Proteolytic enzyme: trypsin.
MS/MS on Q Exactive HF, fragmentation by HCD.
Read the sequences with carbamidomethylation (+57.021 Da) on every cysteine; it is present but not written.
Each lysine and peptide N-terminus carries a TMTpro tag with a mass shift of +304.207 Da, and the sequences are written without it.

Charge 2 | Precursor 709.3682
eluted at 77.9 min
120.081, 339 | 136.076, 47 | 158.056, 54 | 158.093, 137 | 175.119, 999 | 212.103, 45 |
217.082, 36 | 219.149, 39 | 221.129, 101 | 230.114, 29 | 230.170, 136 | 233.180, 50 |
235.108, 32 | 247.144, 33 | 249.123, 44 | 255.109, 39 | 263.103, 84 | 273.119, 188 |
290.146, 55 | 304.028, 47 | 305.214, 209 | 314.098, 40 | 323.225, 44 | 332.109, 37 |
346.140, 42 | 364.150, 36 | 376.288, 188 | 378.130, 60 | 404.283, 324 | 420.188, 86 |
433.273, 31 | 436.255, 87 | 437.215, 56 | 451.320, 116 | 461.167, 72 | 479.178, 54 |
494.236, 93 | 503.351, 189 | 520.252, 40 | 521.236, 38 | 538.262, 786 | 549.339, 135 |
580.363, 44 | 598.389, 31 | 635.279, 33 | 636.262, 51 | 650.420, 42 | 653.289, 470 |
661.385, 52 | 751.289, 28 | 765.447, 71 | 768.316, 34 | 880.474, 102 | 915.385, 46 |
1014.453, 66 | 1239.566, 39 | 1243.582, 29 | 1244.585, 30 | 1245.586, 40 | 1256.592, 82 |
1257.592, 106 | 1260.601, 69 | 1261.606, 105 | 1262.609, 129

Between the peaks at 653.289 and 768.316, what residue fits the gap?
The gap amounts to 115.027; the matching residue is aspartate (D) at residue mass 115.027.

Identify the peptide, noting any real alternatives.
VVFDDTFDR (99%)

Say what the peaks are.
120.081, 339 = Imm-F | 136.076, 47 = ? | 158.056, 54 = ? | 158.093, 137 = y1-NH3 | 175.119, 999 = y1 | 212.103, 45 = ? |
217.082, 36 = internal-DT | 219.149, 39 = internal-VF-CO | 221.129, 101 = internal-TF-CO | 230.114, 29 = ? | 230.170, 136 = ? | 233.180, 50 = ? |
235.108, 32 = internal-FD-CO | 247.144, 33 = internal-VF | 249.123, 44 = internal-TF | 255.109, 39 = ? | 263.103, 84 = internal-FD | 273.119, 188 = y2-NH3 |
290.146, 55 = y2 | 304.028, 47 = ? | 305.214, 209 = whole tag | 314.098, 40 = internal-DDT-H2O | 323.225, 44 = ? | 332.109, 37 = internal-DDT |
346.140, 42 = internal-DTF-H2O | 364.150, 36 = internal-DTF | 376.288, 188 = a1 | 378.130, 60 = internal-FDD | 404.283, 324 = b1 | 420.188, 86 = y3-NH3 |
433.273, 31 = ? | 436.255, 87 = ? | 437.215, 56 = y3 | 451.320, 116 = ? | 461.167, 72 = ? | 479.178, 54 = internal-FDDT |
494.236, 93 = ? | 503.351, 189 = b2 | 520.252, 40 = y4-H2O | 521.236, 38 = y4-NH3 | 538.262, 786 = y4 | 549.339, 135 = ? |
580.363, 44 = ? | 598.389, 31 = ? | 635.279, 33 = y5-H2O | 636.262, 51 = y5-NH3 | 650.420, 42 = b3 | 653.289, 470 = y5 |
661.385, 52 = ? | 751.289, 28 = y6-NH3 | 765.447, 71 = b4 | 768.316, 34 = y6 | 880.474, 102 = b5 | 915.385, 46 = y7 |
1014.453, 66 = y8 | 1239.566, 39 = ? | 1243.582, 29 = ? | 1244.585, 30 = ? | 1245.586, 40 = ? | 1256.592, 82 = ? |
1257.592, 106 = ? | 1260.601, 69 = ? | 1261.606, 105 = ? | 1262.609, 129 = ?

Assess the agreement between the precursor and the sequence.
The calculated m/z equals 709.3678; accordingly, the error equals +0.6 ppm.